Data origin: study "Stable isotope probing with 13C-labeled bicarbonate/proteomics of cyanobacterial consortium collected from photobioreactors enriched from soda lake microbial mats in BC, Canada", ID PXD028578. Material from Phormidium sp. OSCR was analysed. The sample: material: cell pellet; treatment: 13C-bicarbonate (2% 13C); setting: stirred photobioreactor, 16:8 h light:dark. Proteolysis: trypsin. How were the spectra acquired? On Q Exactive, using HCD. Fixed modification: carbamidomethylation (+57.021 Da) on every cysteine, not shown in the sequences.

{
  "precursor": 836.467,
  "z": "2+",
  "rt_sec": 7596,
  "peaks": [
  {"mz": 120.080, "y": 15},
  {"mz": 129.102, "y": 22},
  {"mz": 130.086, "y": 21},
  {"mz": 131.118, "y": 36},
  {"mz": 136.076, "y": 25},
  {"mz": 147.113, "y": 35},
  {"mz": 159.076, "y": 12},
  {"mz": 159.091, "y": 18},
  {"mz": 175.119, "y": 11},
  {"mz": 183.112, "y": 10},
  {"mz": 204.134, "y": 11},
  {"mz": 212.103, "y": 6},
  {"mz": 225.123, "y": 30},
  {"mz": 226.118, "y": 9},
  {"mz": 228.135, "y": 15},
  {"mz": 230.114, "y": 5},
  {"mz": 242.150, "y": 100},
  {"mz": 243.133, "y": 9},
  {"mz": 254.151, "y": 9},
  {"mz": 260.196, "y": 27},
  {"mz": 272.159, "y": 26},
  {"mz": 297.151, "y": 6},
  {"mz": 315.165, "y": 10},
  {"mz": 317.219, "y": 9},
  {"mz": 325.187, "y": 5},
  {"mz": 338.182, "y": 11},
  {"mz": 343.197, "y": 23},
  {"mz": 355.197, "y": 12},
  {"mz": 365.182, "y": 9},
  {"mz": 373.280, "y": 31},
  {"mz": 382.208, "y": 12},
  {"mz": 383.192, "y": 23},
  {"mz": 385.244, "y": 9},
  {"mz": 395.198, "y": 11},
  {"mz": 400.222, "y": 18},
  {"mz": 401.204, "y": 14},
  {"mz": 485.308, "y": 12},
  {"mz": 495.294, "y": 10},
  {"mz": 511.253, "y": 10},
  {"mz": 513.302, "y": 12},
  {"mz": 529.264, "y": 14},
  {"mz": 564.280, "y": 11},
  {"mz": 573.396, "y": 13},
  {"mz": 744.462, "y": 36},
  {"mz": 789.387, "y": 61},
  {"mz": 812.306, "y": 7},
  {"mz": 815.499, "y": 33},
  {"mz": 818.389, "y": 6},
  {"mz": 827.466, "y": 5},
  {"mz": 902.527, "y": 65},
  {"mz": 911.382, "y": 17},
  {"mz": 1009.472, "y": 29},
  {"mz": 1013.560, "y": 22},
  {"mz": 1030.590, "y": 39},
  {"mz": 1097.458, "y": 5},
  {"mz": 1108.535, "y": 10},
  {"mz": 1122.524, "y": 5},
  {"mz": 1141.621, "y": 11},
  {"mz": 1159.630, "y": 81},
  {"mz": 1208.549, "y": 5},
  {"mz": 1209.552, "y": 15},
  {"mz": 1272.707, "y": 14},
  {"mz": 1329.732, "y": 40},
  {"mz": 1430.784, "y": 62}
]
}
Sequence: LQTGIEQSAGNSILIK - 99%
Elemental formula: C72H126N20O25
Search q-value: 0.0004
Fragment matches: 147.113: y1, 260.196: y2, 373.280: y3, 573.396: y5, 744.462: y7, 815.499: y8, 902.527: y9, 1030.590: y10, 1159.630: y11, 1272.707: y12, 1329.732: y13, 1430.784: y14, 242.150: b2, 343.197: b3, 400.222: b4, 513.302: b5, 129.102: y1-H2O, 130.086: y1-NH3, 1013.560: y10-NH3, 1141.621: y11-H2O, 225.123: b2-NH3, 325.187: b3-H2O, 382.208: b4-H2O, 383.192: b4-NH3, 495.294: b5-H2O, 485.308: a5, 827.466: precursor-H2O^2, 159.076: int TG, 212.103: int QT-H2O, 230.114: int QT, 243.133: int IE, 254.151: int TGI-H2O, 272.159: int TGI, 315.165: int NSI, 401.204: int TGIE